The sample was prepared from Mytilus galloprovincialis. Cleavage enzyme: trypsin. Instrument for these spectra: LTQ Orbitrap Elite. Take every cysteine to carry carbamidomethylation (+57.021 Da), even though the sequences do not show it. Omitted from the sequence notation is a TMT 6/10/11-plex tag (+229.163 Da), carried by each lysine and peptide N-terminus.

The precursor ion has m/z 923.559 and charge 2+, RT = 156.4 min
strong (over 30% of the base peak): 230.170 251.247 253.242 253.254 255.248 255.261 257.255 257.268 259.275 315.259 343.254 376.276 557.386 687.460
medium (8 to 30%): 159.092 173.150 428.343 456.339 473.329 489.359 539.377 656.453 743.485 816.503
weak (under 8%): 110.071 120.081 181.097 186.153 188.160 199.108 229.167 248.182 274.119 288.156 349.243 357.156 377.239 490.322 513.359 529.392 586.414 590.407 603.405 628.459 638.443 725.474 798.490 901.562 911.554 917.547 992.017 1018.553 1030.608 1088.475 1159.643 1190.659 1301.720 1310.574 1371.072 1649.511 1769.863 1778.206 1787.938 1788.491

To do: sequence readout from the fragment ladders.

A precursor at m/z 923.559 with charge 2+ means a neutral mass of 1845.103 Da.

y ladder from the C-terminus, baseline water + proton = 19.018:
y1 376.276: +357.258 = K(+229.16)
y2 489.359: +113.083 = L/I
y3 590.407: +101.048 = T
y4 687.460: +97.053 = P
y5 816.503: +129.043 = E
y6 917.547: +101.044 = T
y8 1190.659: +273.112 = a gap that fits C(+57.02) + L/I, or S + W (order open)
Subtract the last y ion from the whole peptide (MH+): 655.45 = an unassigned stretch

Reading from the N-terminal end, the b series starts at a proton (1.007):
b1 343.254: +342.247 = L/I with the terminal +229.16
b2 456.339: +113.085 = L/I
b3 557.386: +101.047 = T
b4 656.453: +99.067 = V
b5 743.485: +87.032 = S
b7 1030.608: +287.123 = a gap that fits M + R, or T + W (order open)

b 743.485 plus y 917.547 differs from the neutral mass plus two protons by 186.09 = W

The matched peptide is LITVSWTEPTIK, calculated mass 1845.102 Da. Note that the steps do not separate L from I.

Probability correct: 99%
Annotation: y1 at 376.276; y2 at 489.359; y3 at 590.407; y4 at 687.460; y5 at 816.503; y6 at 917.547; y8 at 1190.659; b1 at 343.254; b2 at 456.339; b3 at 557.386; b4 at 656.453; b5 at 743.485; b7 at 1030.608; y5-H2O at 798.490; b3-H2O at 539.377; b4-H2O at 638.443; b5-H2O at 725.474; b6-H2O at 911.554; a1 at 315.259; a2 at 428.343; a3 at 529.392; a4 at 628.459; internal TVS at 288.156; W immonium at 159.092; tag ion at 230.170